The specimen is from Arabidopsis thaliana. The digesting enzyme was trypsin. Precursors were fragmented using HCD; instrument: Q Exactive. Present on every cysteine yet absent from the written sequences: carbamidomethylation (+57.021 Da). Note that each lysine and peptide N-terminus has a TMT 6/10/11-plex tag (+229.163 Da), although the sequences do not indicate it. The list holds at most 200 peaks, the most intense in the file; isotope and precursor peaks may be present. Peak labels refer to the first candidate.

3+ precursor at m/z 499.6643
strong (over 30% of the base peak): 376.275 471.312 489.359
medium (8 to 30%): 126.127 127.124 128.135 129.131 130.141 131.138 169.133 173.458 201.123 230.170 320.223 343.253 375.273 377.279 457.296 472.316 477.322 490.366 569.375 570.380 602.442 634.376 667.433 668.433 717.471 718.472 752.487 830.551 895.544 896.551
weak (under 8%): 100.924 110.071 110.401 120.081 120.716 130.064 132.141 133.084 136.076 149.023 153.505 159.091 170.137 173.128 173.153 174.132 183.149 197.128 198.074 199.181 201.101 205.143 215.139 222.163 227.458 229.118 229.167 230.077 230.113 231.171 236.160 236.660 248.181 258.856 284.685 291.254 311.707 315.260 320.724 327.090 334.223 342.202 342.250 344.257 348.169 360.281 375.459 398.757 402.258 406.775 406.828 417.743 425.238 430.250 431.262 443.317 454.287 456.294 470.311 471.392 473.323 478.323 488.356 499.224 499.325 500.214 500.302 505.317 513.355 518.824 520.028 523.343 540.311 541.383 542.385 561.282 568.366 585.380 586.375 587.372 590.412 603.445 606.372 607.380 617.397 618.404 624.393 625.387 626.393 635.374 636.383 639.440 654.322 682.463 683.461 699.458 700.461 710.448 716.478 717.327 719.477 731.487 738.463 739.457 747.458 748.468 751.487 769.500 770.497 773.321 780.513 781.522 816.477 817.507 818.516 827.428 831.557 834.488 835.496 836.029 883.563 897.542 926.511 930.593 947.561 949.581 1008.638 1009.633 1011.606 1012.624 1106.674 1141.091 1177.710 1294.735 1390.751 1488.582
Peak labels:
| m/z | ion |
|---|---|
| 376.275 | y1 |
| 489.359 | y2 |
| 602.442 | y3 |
| 717.471 | y4 |
| 830.551 | y5 |
| 343.253 | b1 |
| 471.312 | b2 |
| 568.366 | b3 |
| 667.433 | b4 |
| 780.513 | b5 |
| 895.544 | b6 |
| 699.458 | y4-18 |
| 406.775 | y5-18^2 |
| 454.287 | b2-17 |
| 315.260 | a1 |
| 443.317 | a2 |
| 639.440 | a4 |
| 169.133 | internal PV-28 |
| 197.128 | internal PV |
| 201.123 | internal ID-28 |
| 229.118 | internal ID |
| 342.202 | internal IDL |
| 425.238 | internal PVID |
| 230.170 | cleaved tag |
| 126.127 | tag reporter |
| 127.124 | tag reporter |
| 128.135 | tag reporter |
| 129.131 | tag reporter |
| 130.141 | tag reporter |
| 131.138 | tag reporter |
| 132.141 | tag reporter M+1 |
| 170.137 | internal PV-28 M+1 |
| 231.171 | cleaved tag M+1 |
| 344.257 | b1 M+1 |
| 377.279 | y1 M+1 |
| 472.316 | b2 M+1 |
| 473.323 | b2 M+2 |
| 490.366 | y2 M+1 |
| 603.445 | y3 M+1 |
| 668.433 | b4 M+1 |
| 718.472 | y4 M+1 |
| 719.477 | y4 M+2 |
| 781.522 | b5 M+1 |
| 831.557 | y5 M+1 |
| 896.551 | b6 M+1 |
Putative peptide: LQPVIDLLK
Chance of being right: 0.99
Mods: only the fixed ones | Monoisotopic mass: 1495.9743 Da | Error: -2.2 ppm | Matched intensity: 60% | Precursor neutral mass: 1495.971 Da | Stretches of unproven order: none